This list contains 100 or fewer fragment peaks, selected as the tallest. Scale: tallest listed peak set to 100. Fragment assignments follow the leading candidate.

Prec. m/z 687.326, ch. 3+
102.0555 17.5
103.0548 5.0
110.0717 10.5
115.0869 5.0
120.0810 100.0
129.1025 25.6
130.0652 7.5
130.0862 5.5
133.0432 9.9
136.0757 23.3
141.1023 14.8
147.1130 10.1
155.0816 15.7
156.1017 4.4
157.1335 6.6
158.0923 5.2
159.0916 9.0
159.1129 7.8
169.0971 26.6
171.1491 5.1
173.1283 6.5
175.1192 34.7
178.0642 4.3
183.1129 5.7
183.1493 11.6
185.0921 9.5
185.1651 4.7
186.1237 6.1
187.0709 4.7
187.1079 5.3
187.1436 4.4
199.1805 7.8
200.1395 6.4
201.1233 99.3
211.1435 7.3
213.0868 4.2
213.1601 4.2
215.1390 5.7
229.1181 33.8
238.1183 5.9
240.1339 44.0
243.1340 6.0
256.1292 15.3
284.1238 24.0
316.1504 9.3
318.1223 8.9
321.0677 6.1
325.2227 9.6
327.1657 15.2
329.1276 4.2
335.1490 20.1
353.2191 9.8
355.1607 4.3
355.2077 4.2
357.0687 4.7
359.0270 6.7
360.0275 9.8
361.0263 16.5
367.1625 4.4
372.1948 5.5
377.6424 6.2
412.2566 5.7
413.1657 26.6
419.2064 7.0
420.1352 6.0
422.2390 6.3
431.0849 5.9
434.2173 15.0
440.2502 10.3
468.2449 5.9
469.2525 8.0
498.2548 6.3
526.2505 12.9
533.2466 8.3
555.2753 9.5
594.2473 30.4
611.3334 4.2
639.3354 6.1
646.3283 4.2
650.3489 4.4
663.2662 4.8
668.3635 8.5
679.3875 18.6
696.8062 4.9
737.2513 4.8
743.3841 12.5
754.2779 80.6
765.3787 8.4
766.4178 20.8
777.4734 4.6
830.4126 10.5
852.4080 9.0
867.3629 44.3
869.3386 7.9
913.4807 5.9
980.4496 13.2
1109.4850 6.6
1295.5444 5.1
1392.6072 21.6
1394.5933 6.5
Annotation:
175.12: y1
335.15: y2
434.22: y3
594.25: y4
754.28: y5
377.64: y5++
867.36: y6
980.45: y7
1109.49: y8
1295.54: y10
1392.61: y11
696.81: y11++
229.12: b2
316.15: b3
555.28: b6
668.36: b7
158.09: y1-NH3
318.12: y2-NH3
737.25: y5-NH3
650.35: b7-H2O
201.12: a2
238.12: int SPA-H2O
240.13: int PAA
256.13: int SPA
284.12: int PGE
327.17: int SPAA
353.22: int PAAL
413.17: int PGEE
420.14: int C(+57.02)C(+57.02)V
526.25: int PGEEL
639.34: int PGEELL
102.06: Imm-E
133.04: Imm-C(cam)
Peptide candidates:
* DISPAALPGEELLC(+57.02)C(+57.02)VC(+57.02)R - secure, 99%
Modifications: carbamidomethylation on C14, carbamidomethylation on C15 and carbamidomethylation on C17
Monoisotopic mass: 2058.9537 Da
Explained intensity: 51%
Measured neutral mass: 2058.956 Da
Residues the ladder does not order: D1-I2, P4-A6, G9-E10

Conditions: Source species: Homo sapiens. Sample details: material: peripheral blood mononuclear cells; treatment: inflammatory stimulation plus dexamethasone; extract: nuclear proteins; method: Q Exactive LC-MS/MS. Protease used: trypsin. The experiment used HCD for fragmentation.